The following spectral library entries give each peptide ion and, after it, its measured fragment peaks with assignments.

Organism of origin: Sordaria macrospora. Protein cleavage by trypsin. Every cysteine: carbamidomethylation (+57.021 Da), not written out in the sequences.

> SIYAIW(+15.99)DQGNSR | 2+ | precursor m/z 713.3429
120.0810; I=5
129.1024; I=10
136.0758; I=47 immonium Y
166.0859; I=8
172.1159; I=6
173.1285; I=46 a2
175.0867; I=7
175.1186; I=8 y1
201.1232; I=27 b2
207.1132; I=11 internal-YA-CO
217.1365; I=21
235.1075; I=20 internal-YA
237.1235; I=6
245.1312; I=4
262.1511; I=4 y2
319.1658; I=8
346.1746; I=3 b3-H2O
348.1932; I=4 internal-IYA
364.1863; I=31 b3
372.1877; I=5
376.1880; I=5
417.2119; I=11 b4-H2O
433.2137; I=9 y4
435.2236; I=22 b4
483.2196; I=5
544.2491; I=6 y5-NH3
561.2721; I=33 y5
580.3436; I=6
644.3850; I=7
676.3006; I=37 y6
782.3098; I=7
860.3561; I=5 y7-H2O
861.3490; I=3 y7-NH3
878.3739; I=100 y7
945.4004; I=3
991.4604; I=52 y8
1037.5248; I=3
1062.4954; I=41 y9
1181.5242; I=3
1225.5605; I=34 y10
Estimated probability: 90%

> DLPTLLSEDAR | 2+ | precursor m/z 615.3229
86.0958; I=24 immonium L/I
110.0719; I=8
120.0813; I=21
171.1125; I=26 internal-PT-CO
175.1187; I=9 y1
176.1068; I=33
181.0968; I=28 internal-PT-H2O
183.1128; I=5
199.1075; I=66 internal-PT
201.1231; I=66 a2
221.1284; I=40
227.1023; I=78
229.1187; I=11 b2
246.1563; I=59 y2
249.1227; I=15
255.1440; I=9
272.1714; I=10
294.1812; I=25 internal-LPT-H2O
312.1910; I=21 internal-LPT
326.1715; I=50 b3
343.2073; I=14
409.2090; I=12 b4-H2O
430.2404; I=55
439.2558; I=16
490.2235; I=11 y4
491.2921; I=35
501.2655; I=54 y9^2+
522.2912; I=6 b5-H2O
543.3242; I=69
577.2571; I=70 y5
656.4070; I=90
690.3416; I=98 y6
755.4758; I=100
756.3687; I=8
803.4278; I=74 y7
884.5139; I=35
904.4700; I=67 y8
914.4572; I=22
981.5711; I=97
1001.5266; I=60 y9
Estimated probability: 99%

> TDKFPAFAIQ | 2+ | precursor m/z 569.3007
84.0447; I=8 immonium Q-NH3
84.0813; I=5 immonium K-NH3
86.0968; I=45 immonium L/I
101.0710; I=5 immonium Q
120.0811; I=16 immonium F
129.1022; I=11
130.0499; I=45 y1-NH3
147.0763; I=100 y1
157.1336; I=2
169.0971; I=4 internal-PA
173.1281; I=3
186.1233; I=3
217.0822; I=2 b2
243.1329; I=2 y2-NH3
260.1608; I=25 y2
301.8372; I=3
316.1649; I=10 internal-FPA
327.1666; I=3 b3-H2O
345.1773; I=4 b3
359.2084; I=3
387.2028; I=20 internal-PAFA
474.2344; I=4 b4-H2O
492.2443; I=10 b4
500.2867; I=6 internal-PAFAI
534.2715; I=2
563.2847; I=3
646.3540; I=2 y6
660.3352; I=9 b6
662.3673; I=6
710.3486; I=2
713.3660; I=2
731.3691; I=11
775.4482; I=2
805.3893; I=2
807.4050; I=12 b7
844.4498; I=2
850.4489; I=3 a8
860.4287; I=5 b8-H2O
878.4402; I=26 b8
991.5218; I=4 b9
Estimated probability: 99%

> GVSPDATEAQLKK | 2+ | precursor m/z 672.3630
129.1021; I=61 a2
130.0864; I=5 y1-NH3
147.1125; I=14 y1
157.0971; I=45 b2
185.0918; I=11 internal-SP
197.4057; I=5
199.1070; I=7
213.0866; I=17 internal-PD
226.1193; I=3 b3-H2O
242.1849; I=2 internal-LK
244.1285; I=15 b3
275.2079; I=9 y2
284.1249; I=10 internal-PDA
300.1187; I=15 internal-SPD
301.8366; I=3
367.1620; I=3
371.1564; I=3 internal-SPDA
388.2913; I=5 y3
444.7593; I=2 y8^2+
502.2739; I=7 y9^2+
541.7924; I=10 y10-H2O^2+
550.8010; I=100 y10^2+
585.3193; I=12
587.3887; I=14 y5
594.3168; I=53 y11^2+
654.8414; I=2
713.3072; I=3
716.4307; I=17 y6
788.3867; I=2
817.4805; I=30 y7
826.4030; I=4
888.5176; I=34 y8
895.4164; I=3
913.4307; I=2
954.4788; I=2
1003.5465; I=45 y9
1100.5957; I=47 y10
1101.5764; I=2
1102.5448; I=2
1187.6152; I=16 y11
Estimated probability: 99%